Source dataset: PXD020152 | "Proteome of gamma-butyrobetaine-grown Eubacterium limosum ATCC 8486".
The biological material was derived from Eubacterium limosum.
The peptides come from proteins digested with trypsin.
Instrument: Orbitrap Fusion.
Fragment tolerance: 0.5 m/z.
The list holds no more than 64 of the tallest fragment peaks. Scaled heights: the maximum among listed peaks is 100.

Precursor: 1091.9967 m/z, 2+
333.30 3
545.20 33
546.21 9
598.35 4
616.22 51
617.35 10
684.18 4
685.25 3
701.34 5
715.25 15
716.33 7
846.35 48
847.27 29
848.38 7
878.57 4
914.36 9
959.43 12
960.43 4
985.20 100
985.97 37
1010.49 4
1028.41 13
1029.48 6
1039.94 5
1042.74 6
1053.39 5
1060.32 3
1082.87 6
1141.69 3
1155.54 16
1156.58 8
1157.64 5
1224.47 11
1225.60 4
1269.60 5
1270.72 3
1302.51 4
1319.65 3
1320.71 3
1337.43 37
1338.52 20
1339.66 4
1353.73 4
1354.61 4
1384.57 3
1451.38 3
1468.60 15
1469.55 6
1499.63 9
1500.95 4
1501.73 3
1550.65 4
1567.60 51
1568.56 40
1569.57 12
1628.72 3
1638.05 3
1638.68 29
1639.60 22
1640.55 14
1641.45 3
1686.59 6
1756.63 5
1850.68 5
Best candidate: VDPDAGEDDNPVIMVAPDGEK 99%
Calculated mass: 2181.9736 Da
Precursor mass error: +2.4 ppm
Intensity explained: 81%
Bond coverage: 13 of 20
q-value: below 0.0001
Labelled peaks:
- y3, 333.30
- y5, 545.20
- y5 13C, 546.21
- y6-H2O, 598.35
- y6, 616.22
- y6 13C, 617.35
- b7, 684.18
- y7, 715.25
- y7 13C, 716.33
- y8, 846.35
- y8 13C, 847.27
- b9, 914.36
- y9, 959.43
- y9 13C, 960.43
- y19++, 985.20
- b10, 1028.41
- b10 13C, 1029.48
- parent-H2O++, 1082.87
- y11, 1155.54
- y11 13C, 1156.58
- b12, 1224.47
- b12 13C, 1225.60
- y12, 1269.60
- y12 13C, 1270.72
- b13-H2O, 1319.65
- b13-H2O 13C, 1320.71
- b13, 1337.43
- b13 13C, 1338.52
- y13, 1384.57
- b14, 1468.60
- b14 13C, 1469.55
- y14, 1499.63
- b15-NH3, 1550.65
- b15, 1567.60
- b15 13C, 1568.56
- y15, 1628.72
- b16, 1638.68
- b16 13C, 1639.60
- y17, 1756.63
- b18, 1850.68